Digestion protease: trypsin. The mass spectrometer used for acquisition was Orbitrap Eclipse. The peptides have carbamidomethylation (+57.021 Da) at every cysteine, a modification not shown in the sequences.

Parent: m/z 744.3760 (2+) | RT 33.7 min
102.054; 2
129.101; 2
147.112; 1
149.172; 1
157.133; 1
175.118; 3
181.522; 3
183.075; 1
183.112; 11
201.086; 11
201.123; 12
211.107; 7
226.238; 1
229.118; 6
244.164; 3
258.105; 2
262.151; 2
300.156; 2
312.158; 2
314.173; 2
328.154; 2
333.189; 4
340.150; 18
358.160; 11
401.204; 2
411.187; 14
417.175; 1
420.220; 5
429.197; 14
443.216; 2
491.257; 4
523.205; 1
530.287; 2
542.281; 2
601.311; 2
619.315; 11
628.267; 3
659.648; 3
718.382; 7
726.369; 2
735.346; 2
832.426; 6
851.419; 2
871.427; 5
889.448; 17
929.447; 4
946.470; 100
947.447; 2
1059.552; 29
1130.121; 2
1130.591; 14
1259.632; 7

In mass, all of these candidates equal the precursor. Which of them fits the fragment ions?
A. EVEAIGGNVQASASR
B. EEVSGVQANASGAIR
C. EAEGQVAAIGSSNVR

EVEAIGGNVQASASR, choice A.

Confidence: very strong
Identified fragments: 946.47 -> y10, 1059.55 -> y11, 340.15 -> b3-H2O, 889.45 -> y9, 429.20 -> b4, 1130.59 -> y12, 411.19 -> b4-H2O, 201.12 -> a2, 358.16 -> b3, 619.32 -> y6, 201.09 -> internal EA, 718.38 -> y7, 1259.63 -> y13, 211.11 -> b2-H2O, 229.12 -> b2, 832.43 -> y8, 420.22 -> y4, 929.45 -> y10-NH3, 491.26 -> y5, 333.19 -> y3, 175.12 -> y1, 300.16 -> internal VEA, 262.15 -> y2, 542.28 -> b5, 601.31 -> y6-H2O, 314.17 -> internal EAI, 102.05 -> a1, 401.20 -> a4, 851.42 -> b9-H2O, 183.08 -> internal EA-H2O